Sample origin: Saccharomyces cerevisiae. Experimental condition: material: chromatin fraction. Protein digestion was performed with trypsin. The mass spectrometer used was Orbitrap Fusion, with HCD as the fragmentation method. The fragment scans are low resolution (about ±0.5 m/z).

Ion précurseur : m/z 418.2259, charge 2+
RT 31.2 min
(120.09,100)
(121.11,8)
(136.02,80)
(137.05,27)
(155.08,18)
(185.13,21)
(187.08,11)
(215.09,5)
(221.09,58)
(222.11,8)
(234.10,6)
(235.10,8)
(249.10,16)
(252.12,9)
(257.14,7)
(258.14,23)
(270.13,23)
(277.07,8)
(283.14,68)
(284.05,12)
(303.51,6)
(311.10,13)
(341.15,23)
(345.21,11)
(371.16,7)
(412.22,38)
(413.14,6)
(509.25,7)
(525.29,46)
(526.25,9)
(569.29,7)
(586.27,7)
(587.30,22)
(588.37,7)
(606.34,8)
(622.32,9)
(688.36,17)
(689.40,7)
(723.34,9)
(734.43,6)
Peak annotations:
155.08	y1+
270.13	y2+
341.15	y3+
412.22	y4+
525.29	y5+
688.36	y6+
311.10	b2+
252.12	y2-H2O+
283.14	a2+
136.02	imm. Y
413.14	y4+ isotope
526.25	y5+ isotope
689.40	y6+ isotope
ID: FYIAADK[Label:13C(6)15N(2)] 0.99
Molecular formula: C34[13C]6H58N6[15N]2O11; Calculated mass: 834.4367 Da; Precursor error: +0.6 ppm; Matched intensity: 46%; Bond coverage: 6 of 6; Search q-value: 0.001; Neutral mass: 834.437 Da